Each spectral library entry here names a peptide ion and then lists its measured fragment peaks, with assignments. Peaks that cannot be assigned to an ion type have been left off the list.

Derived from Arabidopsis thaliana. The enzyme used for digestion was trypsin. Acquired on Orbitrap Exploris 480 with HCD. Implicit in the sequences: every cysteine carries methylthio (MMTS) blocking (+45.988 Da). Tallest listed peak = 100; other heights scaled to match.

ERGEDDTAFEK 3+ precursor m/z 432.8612
    120.081 ... 64 [F immonium]
    129.103 ... 87 [y1-H2O]
    130.087 ... 54 [y1-NH3]
    147.113 ... 100 [y1]
    227.607 ... 11 [b4-H2O^2+]
    258.146 ... 58 [y2-H2O]
    268.143 ... 10 [b2-H2O]
    269.125 ... 11 [b2-NH3]
    276.156 ... 38 [y2]
    325.165 ... 13 [b3-H2O]
    343.175 ... 8 [b3]
    423.225 ... 60 [y3]
    444.220 ... 19 [a4]
    454.203 ... 14 [b4-H2O]
    472.215 ... 27 [b4]
    494.261 ... 73 [y4]
    569.231 ... 21 [b5-H2O]
    587.244 ... 53 [b5]
    595.309 ... 36 [y5]
    684.260 ... 25 [b6-H2O]
    702.269 ... 86 [b6]
    785.309 ... 21 [b7-H2O]
    803.315 ... 16 [b7]
    856.342 ... 8 [b8-H2O]
Match confidence: almost certain, 99%

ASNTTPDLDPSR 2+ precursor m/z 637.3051
    131.082 ... 3 [a2]
    159.077 ... 3 [b2]
    175.120 ... 4 [y1]
    185.093 ... 6 [int(PS)]
    188.104 ... 1 [int(NT-CO)]
    198.088 ... 4 [int(NT-H2O)]
    202.083 ... 2 [int(SN)]
    213.087 ... 2 [int(PD)]
    216.098 ... 5 [int(NT)]
    255.110 ... 3 [b3-H2O]
    273.120 ... 4 [b3]
    285.120 ... 6 [int(SNT-H2O)]
    303.130 ... 2 [int(SNT)]
    341.194 ... 1 [y3-H2O]
    342.179 ... 3 [y3-NH3]
    356.158 ... 6 [b4-H2O]
    359.205 ... 54 [y3]
    374.168 ... 5 [b4]
    400.202 ... 5 [y7^2+]
    441.200 ... 2 [int(PDLD)]
    441.720 ... 1 [y8-H2O^2+]
    447.222 ... 1 [a5]
    450.726 ... 1 [y8^2+]
    457.205 ... 13 [b5-H2O]
    474.233 ... 5 [y4]
    475.219 ... 1 [b5]
    549.266 ... 1 [y10-H2O^2+]
    587.317 ... 16 [y5]
    702.344 ... 4 [y6]
    782.371 ... 2 [b8-H2O]
    799.397 ... 100 [y7]
    900.445 ... 17 [y8]
    1001.495 ... 8 [y9]
    1115.532 ... 2 [y10]
Match confidence: almost certain, 99%

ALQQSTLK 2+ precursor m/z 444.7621
    129.103 ... 12 [y1-H2O]
    130.087 ... 8 [y1-NH3]
    147.113 ... 18 [y1]
    157.134 ... 100 [a2]
    185.129 ... 21 [b2]
    216.098 ... 2 [int(QS)]
    242.151 ... 5 [int(LQ)]
    242.186 ... 1 [y2-H2O]
    257.125 ... 4 [int(QQ)]
    260.198 ... 10 [y2]
    299.136 ... 2 [int(QST-H2O)]
    313.188 ... 3 [b3]
    317.146 ... 1 [int(QST)]
    326.147 ... 1 [int(QQS-H2O)]
    343.696 ... 17 [y6-H2O^2+]
    344.160 ... 2 [int(QQS)]
    352.702 ... 3 [y6^2+]
    361.245 ... 8 [y3]
    400.730 ... 2 [y7-NH3^2+]
    409.244 ... 3 [y7^2+]
    430.230 ... 1 [int(QSTL)]
    430.267 ... 1 [y4-H2O]
    448.278 ... 20 [y4]
    559.310 ... 12 [y5-NH3]
    576.337 ... 23 [y5]
    686.385 ... 19 [y6-H2O]
    687.369 ... 44 [y6-NH3]
    704.395 ... 52 [y6]
    817.478 ... 4 [y7]
Match confidence: almost certain, 99%

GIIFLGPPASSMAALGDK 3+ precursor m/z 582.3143
    120.081 ... 43 [F immonium]
    127.087 ... 54 [int(GP-CO)]
    129.103 ... 13 [y1-H2O]
    130.087 ... 6 [y1-NH3]
    141.103 ... 5 [int(PA-CO)]
    143.082 ... 8 [int(AA)]
    143.118 ... 88 [a2]
    147.113 ... 15 [y1]
    155.082 ... 37 [int(GP)]
    169.098 ... 5 [int(PA)]
    171.113 ... 34 [b2]
    233.166 ... 43 [int(IF-CO)]
    244.130 ... 8 [y2-H2O]
    252.135 ... 9 [int(GPP)]
    256.130 ... 4 [int(PAS)]
    261.161 ... 27 [int(IF)]
    262.141 ... 11 [y2]
    266.151 ... 11 [int(PPA)]
    274.123 ... 3 [int(MAA)]
    284.198 ... 47 [b3]
    318.183 ... 17 [int(FLG)]
    319.162 ... 32 [y3]
    323.173 ... 6 [int(GPPA)]
    353.183 ... 7 [y7^2+]
    357.178 ... 3 [int(ALGD)]
    365.218 ... 3 [int(LGPP)]
    403.272 ... 12 [a4]
    431.267 ... 22 [b4]
    432.245 ... 24 [y4]
    503.284 ... 29 [y5]
    515.258 ... 3 [y11-H2O^2+]
    516.356 ... 5 [a5]
    524.262 ... 16 [y11^2+]
    544.354 ... 3 [b5]
    563.783 ... 15 [y12-H2O^2+]
    572.789 ... 75 [y12^2+]
    573.375 ... 6 [a6]
    574.322 ... 53 [y6]
    601.372 ... 16 [b6]
    705.362 ... 25 [y7]
    792.394 ... 26 [y8]
    861.417 ... 4 [y9-H2O]
    879.427 ... 45 [y9]
    950.463 ... 25 [y10]
    1029.507 ... 13 [y11-H2O]
    1047.517 ... 100 [y11]
    1144.572 ... 11 [y12]
    1201.592 ... 19 [y13]
    1314.684 ... 4 [y14]
Match confidence: almost certain, 99%

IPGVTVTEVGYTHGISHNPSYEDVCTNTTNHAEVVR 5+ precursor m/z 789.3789
    136.076 ... 64 [Y immonium]
    175.120 ... 36 [y1]
    183.150 ... 29 [a2]
    211.145 ... 38 [b2]
    254.151 ... 46 [int(PGV)]
    258.145 ... 17 [int(GVT)]
    268.167 ... 29 [b3]
    339.241 ... 17 [a4]
    355.199 ... 27 [int(PGVT)]
    367.235 ... 18 [b4]
    373.258 ... 22 [y3]
    412.724 ... 19 [y7^2+]
    454.267 ... 24 [int(PGVTV)]
    513.771 ... 23 [y9^2+]
    573.337 ... 24 [y5]
    592.226 ... 17 [int(PSYED)]
    621.652 ... 31 [b18^3+]
    621.989 ... 43 [b18^3+ M+1]
    694.307 ... 53 [y18^3+]
    694.645 ... 100 [y18^3+ M+1]
    695.814 ... 87 [y12^2+]
    710.399 ... 33 [y6]
    745.350 ... 43 [y13^2+]
    766.756 ... 25 [y35^5+]
    766.959 ... 59 [y35^5+ M+1]
    767.159 ... 80 [y35^5+ M+2]
    767.358 ... 83 [y35^5+ M+3]
    802.865 ... 45 [y14^2+]
    824.443 ... 38 [y7]
    867.385 ... 56 [y15^2+]
    925.489 ... 29 [y8]
    948.917 ... 63 [y16^2+]
    992.442 ... 34 [y17^2+]
    1016.457 ... 46 [y27^3+]
    1031.954 ... 17 [y18-H2O^2+]
    1032.455 ... 39 [y18-NH3^2+]
    1040.960 ... 89 [y18^2+]
    1049.482 ... 20 [y28^3+]
    1140.576 ... 27 [y10]
    1241.629 ... 28 [y11]
    1390.632 ... 27 [y12]
Match confidence: highly likely, 90%